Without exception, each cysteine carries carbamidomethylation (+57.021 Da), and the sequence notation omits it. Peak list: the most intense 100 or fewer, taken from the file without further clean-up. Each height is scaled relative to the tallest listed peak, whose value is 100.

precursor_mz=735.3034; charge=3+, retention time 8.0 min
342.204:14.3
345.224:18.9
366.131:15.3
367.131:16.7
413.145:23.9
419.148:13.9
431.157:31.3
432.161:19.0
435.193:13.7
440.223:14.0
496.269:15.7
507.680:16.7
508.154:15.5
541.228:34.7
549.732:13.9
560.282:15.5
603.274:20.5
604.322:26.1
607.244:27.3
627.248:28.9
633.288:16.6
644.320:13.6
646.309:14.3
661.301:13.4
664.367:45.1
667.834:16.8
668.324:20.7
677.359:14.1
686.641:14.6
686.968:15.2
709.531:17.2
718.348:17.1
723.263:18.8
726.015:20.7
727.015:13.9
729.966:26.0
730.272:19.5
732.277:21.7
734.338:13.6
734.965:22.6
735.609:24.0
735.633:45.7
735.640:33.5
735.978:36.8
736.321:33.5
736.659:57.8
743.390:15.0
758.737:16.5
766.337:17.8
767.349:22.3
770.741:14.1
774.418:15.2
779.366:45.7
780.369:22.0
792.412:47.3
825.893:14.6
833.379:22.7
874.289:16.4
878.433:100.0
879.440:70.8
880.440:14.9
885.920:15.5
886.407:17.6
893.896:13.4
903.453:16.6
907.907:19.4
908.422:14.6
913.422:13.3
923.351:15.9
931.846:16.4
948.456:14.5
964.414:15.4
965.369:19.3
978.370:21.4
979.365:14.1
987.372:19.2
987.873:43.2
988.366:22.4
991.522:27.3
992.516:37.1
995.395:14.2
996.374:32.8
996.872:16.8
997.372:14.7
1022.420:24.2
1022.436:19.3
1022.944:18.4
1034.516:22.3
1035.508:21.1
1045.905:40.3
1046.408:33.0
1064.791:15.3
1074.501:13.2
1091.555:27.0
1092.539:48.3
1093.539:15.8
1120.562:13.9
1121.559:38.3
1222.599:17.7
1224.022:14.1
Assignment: IVEWDVANECMDDSGNGLR plus an aluminium ion in place of three protons (+23.958 Da), site not determined
Chance of being right: 90%
Observed mass: 2202.888 Da
Identified fragments:
m/z 342.204: b3
m/z 345.224: y3
m/z 627.248: y11(2+)
m/z 718.348: y7
m/z 766.337: b6
m/z 833.379: y8
m/z 923.351: y16-NH3(2+)
m/z 931.846: y16(2+)
m/z 964.414: y9
m/z 987.372: y17-H2O(2+)
m/z 987.873: y17-NH3(2+)
m/z 988.366: y17-NH3(2+) iso1
m/z 996.374: y17(2+)
m/z 996.872: y17(2+) iso1
m/z 997.372: y17(2+) iso2
m/z 1045.905: y18(2+)
m/z 1046.408: y18(2+) iso1

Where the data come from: organism=Acetivibrio thermocellus DSM 2360. Sample conditions: strain: DSM 2360; material: secretome; medium: MTC medium with cellobiose. The digestion used trypsin. The peptides were measured on timsTOF HT.